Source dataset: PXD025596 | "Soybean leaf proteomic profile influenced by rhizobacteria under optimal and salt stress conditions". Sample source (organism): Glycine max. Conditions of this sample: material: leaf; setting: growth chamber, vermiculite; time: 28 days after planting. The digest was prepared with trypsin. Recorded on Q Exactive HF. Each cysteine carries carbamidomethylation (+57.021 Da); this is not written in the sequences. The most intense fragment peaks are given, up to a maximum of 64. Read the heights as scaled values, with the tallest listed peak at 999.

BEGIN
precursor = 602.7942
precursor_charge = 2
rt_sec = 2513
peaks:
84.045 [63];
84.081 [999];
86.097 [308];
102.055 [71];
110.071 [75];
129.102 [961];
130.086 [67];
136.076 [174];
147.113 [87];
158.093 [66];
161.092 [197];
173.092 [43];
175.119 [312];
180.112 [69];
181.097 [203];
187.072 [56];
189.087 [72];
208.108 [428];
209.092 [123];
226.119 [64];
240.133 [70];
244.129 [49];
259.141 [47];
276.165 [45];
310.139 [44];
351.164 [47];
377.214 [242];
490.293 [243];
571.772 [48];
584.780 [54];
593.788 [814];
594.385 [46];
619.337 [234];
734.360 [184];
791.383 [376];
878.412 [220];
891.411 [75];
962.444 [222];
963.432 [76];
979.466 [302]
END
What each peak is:
175.12: y1
276.17: y2
377.21: y3
490.29: y4
619.34: y5
734.36: y6
791.38: y7
878.41: y8
979.47: y9
226.12: b2
158.09: y1-NH3
259.14: y2-NH3
962.44: y9-NH3
208.11: b2-H2O
209.09: b2-NH3
310.14: b3-NH3
593.79: precursor-H2O²⁺
161.09: int TS-CO
189.09: int TS
84.05: imm(E-H2O)
86.10: imm(L/I)
102.06: imm(E)
Proposed peptide: QPTSGDEITTR
Estimated probability: 99%
Modifications: none
Error: +0.6 ppm
Share of listed intensity explained: 59%
Backbone bonds with an ion: 9 of 10
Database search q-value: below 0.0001
Measured neutral mass: 1203.574 Da
Residues the ladder does not order: Q1-P2